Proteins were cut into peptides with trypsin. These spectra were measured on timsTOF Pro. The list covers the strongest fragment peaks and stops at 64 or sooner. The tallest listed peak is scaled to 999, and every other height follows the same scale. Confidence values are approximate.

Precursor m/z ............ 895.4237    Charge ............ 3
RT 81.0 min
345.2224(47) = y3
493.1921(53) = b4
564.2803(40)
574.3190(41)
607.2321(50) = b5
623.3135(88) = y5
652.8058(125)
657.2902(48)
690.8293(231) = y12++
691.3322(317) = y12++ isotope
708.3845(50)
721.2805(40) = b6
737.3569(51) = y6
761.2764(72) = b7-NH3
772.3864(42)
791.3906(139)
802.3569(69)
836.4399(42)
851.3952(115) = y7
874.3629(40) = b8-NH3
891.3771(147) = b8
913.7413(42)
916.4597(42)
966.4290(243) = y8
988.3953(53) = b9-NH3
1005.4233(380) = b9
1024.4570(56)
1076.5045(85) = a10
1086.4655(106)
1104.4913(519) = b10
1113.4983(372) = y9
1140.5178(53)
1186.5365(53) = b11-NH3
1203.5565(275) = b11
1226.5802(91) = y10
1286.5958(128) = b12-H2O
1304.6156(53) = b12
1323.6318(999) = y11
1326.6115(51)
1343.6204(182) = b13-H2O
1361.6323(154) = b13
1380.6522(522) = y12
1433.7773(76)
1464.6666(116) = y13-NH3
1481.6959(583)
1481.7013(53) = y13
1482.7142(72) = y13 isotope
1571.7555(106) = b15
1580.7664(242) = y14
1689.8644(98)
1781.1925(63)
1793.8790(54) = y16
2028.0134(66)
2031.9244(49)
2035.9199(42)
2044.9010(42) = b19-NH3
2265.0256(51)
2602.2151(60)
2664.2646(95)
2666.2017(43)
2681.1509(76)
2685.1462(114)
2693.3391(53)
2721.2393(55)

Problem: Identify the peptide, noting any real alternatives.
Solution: YAEENNGINVVTGPIFDNNYDGLR
Probability: 0.99
Competing matches: n/a